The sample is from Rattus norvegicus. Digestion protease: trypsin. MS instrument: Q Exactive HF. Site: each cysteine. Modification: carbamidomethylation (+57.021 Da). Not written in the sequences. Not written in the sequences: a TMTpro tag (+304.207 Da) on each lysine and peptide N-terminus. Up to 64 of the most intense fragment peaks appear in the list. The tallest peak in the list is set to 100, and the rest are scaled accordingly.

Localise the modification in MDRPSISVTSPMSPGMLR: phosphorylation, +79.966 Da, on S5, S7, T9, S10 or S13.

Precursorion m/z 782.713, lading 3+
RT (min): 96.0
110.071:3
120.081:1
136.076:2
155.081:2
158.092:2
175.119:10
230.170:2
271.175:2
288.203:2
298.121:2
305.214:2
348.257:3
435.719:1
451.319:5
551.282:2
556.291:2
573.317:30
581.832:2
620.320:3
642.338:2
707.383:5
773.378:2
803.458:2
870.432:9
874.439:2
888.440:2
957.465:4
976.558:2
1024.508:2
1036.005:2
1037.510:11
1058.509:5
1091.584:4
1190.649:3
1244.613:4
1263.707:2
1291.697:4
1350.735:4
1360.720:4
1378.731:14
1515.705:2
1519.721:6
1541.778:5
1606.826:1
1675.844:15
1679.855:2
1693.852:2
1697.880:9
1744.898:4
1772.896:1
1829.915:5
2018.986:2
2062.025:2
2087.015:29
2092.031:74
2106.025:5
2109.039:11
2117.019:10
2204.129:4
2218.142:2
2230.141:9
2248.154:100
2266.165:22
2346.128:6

Placement on S13 fits b10+ at 1378.731 and b12+ at 1606.826; placement on S10 does not. Ion(s) b9+ at 1291.697, b10+ at 1378.731 and b12+ at 1606.826: match for S13, no match for T9. Localization to S13 is in line with b7+ at 1091.584, b9+ at 1291.697 and b10+ at 1378.731; localization to S7 is not. The answer is S13, corresponding to MDRPSISVTSPMS[+79.9663]PGMLR.

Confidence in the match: high, 99%
Ion assignments: y5+ (573.317), b13-H3PO4+ (1675.844), b10+ (1378.731), y1+ (175.119), y16-H3PO4+ (1697.880), y8-H3PO4+ (870.432), precursor+ (2346.128), y15-H3PO4+ (1541.778), y10-H3PO4+ (1058.509), b3+ (707.383), b15-H3PO4+ (1829.915), b9+ (1291.697), y9-H3PO4+ (957.465), b7+ (1091.584), y12-H3PO4+ (1244.613), b10-H2O+ (1360.720), a10+ (1350.735), b8+ (1190.649), b5-NH3+ (874.439), b2+ (551.282), tag ion (305.214), a9+ (1263.707), y2+ (288.203), y2-NH3+ (271.175), y1-NH3+ (158.092), y5-NH3+ (556.291), y7-H3PO4+ (773.378), y6-H3PO4+ (642.338), b12+ (1606.826), y8-H3PO4++ (435.719), b14-H3PO4+ (1772.896)